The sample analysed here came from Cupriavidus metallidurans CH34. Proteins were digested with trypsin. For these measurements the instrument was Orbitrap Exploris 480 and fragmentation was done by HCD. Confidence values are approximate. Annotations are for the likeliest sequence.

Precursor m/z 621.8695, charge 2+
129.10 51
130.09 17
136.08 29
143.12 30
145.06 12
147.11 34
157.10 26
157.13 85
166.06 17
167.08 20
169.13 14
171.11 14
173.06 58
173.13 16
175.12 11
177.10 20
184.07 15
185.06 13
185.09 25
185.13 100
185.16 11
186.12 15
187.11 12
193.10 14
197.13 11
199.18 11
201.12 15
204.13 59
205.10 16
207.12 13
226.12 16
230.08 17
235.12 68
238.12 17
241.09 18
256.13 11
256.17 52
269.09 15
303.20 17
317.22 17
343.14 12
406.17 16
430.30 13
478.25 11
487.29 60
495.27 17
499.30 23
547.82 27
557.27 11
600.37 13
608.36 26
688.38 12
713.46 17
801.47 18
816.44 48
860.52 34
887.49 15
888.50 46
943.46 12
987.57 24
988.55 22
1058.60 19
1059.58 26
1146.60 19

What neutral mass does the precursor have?
That works out to 1241.724 Da: (m/z − 1.00728) × 2.

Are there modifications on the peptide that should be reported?
Modifications to report: none.

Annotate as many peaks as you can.
ion	m/z
y1-H2O	129.10
y1-NH3	130.09
y1	147.11
a2	157.13
b2	185.13
b3	256.17
y3	317.22
y4	430.30
y6	688.38
y7	801.47
y8	888.50
y9	987.57
y10	1058.60

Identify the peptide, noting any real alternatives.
{"ALAVSLEELGIK": "very likely, 95%"}